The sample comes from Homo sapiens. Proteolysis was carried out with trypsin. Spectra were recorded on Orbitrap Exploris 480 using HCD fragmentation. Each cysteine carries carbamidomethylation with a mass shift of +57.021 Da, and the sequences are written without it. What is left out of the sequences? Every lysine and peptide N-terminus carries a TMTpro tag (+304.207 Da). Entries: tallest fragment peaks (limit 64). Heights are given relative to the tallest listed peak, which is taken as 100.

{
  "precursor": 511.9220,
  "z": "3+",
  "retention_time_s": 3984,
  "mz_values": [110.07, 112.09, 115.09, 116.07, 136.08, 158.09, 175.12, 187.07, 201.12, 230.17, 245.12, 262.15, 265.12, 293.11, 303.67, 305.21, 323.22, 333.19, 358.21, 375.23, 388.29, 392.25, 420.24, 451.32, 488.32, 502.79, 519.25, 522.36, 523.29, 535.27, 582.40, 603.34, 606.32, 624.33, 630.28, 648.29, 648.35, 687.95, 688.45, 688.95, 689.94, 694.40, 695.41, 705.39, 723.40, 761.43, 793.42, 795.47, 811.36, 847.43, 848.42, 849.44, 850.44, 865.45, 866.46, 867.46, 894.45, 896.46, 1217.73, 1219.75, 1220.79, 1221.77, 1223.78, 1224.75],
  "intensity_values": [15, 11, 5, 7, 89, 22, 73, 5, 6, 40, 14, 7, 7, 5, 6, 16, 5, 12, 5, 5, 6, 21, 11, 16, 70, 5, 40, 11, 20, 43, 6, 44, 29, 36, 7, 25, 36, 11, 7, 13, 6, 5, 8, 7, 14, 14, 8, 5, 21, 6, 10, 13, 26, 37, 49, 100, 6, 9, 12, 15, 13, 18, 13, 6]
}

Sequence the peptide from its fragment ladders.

The precursor at m/z 511.9220 with charge 3+ has a neutral mass of 1532.744 Da.

y fragments, read from the C-terminus, starting with one water and one proton (19.018):
y1 175.12: +156.10 = R
y3 333.19: +158.07 = a gap that may be A + S, or G + T (this step gives no order)
y? 519.25: +186.06 = a gap that may be W, or A + D, or E + G (this step gives no order)
y? 648.29: +129.04 = E
y? 811.36: +163.07 = Y
The whole peptide (MH+) lies 722.39 above the last y ion, matching residues left unassigned

The b series goes from the N-terminus, and its starting value is a proton (1.007):
b1 392.25: +391.24 = S with the terminal +304.21
b2 523.29: +131.04 = M
b3 624.33: +101.04 = T
b4 723.40: +99.07 = V

These singly charged ions give only part of the sequence: SMTVYE[186.06 Da][158.07 Da]R.

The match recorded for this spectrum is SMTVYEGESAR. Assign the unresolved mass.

186.06: GE, 186.064 by calculation
158.07: SA, 158.069 by calculation
Whole peptide: calculated 1532.747 Da, measured 1532.744.

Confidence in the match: 98%
Fragment annotation: immonium R-17 (112.09); immonium Y (136.08); y(1)-17 (158.09); y(1) (175.12); tag ion (305.21); y(3) (333.19); b(1) (392.25); y(5) (519.25); b(2) (523.29); b(3)-18 (606.32); b(3) (624.33); y(6)-18 (630.28); y(6) (648.29); a(4) (695.41); b(4)-18 (705.39); b(4) (723.40); y(7) (811.36)